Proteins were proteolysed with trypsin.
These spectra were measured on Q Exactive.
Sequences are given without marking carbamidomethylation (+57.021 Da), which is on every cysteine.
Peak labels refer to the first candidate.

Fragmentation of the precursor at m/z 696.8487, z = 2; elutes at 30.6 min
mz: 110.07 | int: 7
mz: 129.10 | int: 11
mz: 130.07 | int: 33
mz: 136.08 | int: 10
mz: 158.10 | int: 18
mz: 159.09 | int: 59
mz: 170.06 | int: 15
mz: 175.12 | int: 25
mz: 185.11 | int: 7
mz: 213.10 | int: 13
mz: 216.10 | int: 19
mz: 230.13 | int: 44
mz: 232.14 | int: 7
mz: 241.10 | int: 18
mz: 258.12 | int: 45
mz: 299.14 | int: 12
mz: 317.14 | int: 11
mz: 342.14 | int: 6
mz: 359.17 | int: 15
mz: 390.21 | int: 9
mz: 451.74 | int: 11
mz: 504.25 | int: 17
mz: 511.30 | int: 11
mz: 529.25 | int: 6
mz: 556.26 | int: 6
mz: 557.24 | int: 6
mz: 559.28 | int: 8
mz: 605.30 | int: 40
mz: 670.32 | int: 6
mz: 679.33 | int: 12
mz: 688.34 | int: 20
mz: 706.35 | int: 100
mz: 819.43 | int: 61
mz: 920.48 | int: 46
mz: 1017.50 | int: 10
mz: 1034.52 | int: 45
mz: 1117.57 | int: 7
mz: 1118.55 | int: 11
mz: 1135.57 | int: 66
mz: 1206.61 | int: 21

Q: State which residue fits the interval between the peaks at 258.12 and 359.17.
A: The observed gap, 101.05, agrees with the residue mass of threonine (T), 101.05.

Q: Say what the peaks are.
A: 706.35: y7 | 1135.57: y11 | 819.43: y8 | 159.09: immonium W | 920.48: y9 | 1034.52: y10 | 258.12: b2 | 230.13: a2 | 605.30: y6 | 175.12: y1 | 1206.61: y12 | 216.10: int(TN) | 504.25: y5 | 359.17: b3 | 299.14: int(TNT-H2O) | 317.14: int(TNT) | 451.74: y9-H2O++ | 1017.50: y10-NH3 | 390.21: y4 | 559.28: y11-H2O++ | 1117.57: y11-H2O | 557.24: b5-NH3 | 670.32: b6-NH3 | 556.26: b5-H2O

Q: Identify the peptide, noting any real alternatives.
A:
- WATNTLTTNGASR (very strong, 99%)